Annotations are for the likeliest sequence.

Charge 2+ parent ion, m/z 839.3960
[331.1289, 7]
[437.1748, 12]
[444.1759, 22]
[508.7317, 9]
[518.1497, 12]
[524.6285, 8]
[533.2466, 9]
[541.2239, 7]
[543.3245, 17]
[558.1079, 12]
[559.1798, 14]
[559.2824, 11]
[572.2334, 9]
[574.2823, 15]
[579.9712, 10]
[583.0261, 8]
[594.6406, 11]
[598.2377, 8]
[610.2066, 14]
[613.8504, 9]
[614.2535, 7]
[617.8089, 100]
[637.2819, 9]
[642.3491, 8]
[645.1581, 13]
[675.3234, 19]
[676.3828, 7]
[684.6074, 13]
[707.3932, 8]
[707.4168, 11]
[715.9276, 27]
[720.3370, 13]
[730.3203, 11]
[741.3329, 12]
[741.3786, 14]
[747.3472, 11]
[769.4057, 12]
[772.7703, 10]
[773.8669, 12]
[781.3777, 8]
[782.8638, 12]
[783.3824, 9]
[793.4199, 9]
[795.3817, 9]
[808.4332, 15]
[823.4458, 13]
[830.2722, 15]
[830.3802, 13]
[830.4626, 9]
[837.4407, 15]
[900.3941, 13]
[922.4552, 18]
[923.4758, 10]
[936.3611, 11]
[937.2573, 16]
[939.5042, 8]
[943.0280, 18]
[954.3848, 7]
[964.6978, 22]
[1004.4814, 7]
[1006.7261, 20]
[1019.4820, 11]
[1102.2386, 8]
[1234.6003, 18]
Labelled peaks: 543.3245 y5, 793.4199 y7 +SY, 922.4552 y8 +E, 1234.6003 y12, 617.8089 y12++, 675.3234 y13++ +D, 747.3472 y15++ +SG, 782.8638 y16++ +A, 444.1759 b5, 541.2239 b6 +P, 598.2377 b7 +G, 773.8669 y16-H2O++, 954.3848 b11-H2O, 637.2819 b13-H2O++, 830.3802 p-H2O++
Best match: (+42.01)-AASGDPGSAESYRSPLA
Reliability: secure
Chemical formula: C70H108N20O28
Theoretical neutral mass: 1676.7642 Da
Precursor mass error: +7.9 ppm
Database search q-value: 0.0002
Protein: Adenylosuccinate lyase (Adsl, P54822)
Protein positions: 2-18
Species: Mus musculus
Observed mass: 1676.777 Da
Order taken from the database: S3-G4, S8-A9, S11-Y12, R13-A17

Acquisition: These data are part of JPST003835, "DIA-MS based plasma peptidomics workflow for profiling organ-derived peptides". The origin of the sample is Mus musculus. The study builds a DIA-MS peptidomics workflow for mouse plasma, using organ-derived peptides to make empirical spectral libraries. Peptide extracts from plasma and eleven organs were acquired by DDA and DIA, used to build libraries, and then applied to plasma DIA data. The sample: material: liver; extract: endogenous peptide extract. Proteolytic digestion was not part of the sample preparation. Spectrometer: timsTOF HT.